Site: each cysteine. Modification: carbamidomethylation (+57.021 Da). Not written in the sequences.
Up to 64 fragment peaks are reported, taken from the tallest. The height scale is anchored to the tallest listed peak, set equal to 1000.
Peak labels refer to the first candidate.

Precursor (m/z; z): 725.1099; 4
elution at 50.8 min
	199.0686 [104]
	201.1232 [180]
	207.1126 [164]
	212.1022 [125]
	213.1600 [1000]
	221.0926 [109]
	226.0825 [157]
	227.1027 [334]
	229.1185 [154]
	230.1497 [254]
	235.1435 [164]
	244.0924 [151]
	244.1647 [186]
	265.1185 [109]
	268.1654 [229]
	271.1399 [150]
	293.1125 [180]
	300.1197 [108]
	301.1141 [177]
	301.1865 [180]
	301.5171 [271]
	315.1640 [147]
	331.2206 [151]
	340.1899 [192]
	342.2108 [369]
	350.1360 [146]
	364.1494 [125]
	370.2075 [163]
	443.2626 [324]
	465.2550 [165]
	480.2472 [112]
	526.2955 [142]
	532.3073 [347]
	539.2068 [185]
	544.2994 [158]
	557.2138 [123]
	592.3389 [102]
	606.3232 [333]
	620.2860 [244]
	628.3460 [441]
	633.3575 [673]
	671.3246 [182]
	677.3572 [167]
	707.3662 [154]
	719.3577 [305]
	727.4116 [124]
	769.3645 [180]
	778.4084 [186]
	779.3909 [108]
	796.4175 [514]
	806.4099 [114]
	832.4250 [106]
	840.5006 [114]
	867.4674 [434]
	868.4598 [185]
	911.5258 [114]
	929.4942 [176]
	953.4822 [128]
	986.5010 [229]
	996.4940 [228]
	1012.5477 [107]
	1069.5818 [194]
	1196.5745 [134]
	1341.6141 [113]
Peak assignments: internal-GGP at 212.1022, b2 at 213.1600, internal-NEG at 301.1141, internal-ADK at 315.1640, internal-KGGV at 342.2108, internal-EGY at 350.1360, internal-YEA at 364.1494, y6 at 532.3073, y7 at 633.3575, b8 at 769.3645, y8-H2O at 778.4084, y8-NH3 at 779.3909, y8 at 796.4175, b16-H2O++ at 832.4250, y9 at 867.4674, b10 at 953.4822, y10 at 996.4940
Candidate: IVESGGPELADKLENEGYEAYTKGGVTA (90%)
PTMs: none | Mass error: +4.4 ppm | Matched intensity: 37% | Neutral mass: 2896.410 Da | Order not shown by the fragments: I1-V2, E3-E8, L9-A10, D11-Y18, K23-A28

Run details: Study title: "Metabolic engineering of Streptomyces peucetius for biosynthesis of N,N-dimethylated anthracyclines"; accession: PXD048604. Taxon: Streptomyces peucetius subsp. caesius. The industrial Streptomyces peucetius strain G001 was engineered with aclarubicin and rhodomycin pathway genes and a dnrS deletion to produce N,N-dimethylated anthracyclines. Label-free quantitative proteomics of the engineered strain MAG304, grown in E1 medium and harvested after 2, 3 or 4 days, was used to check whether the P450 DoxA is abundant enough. Proteolysis: trypsin. Mass spectrometer: Q Exactive HF. Fragmentation method: HCD.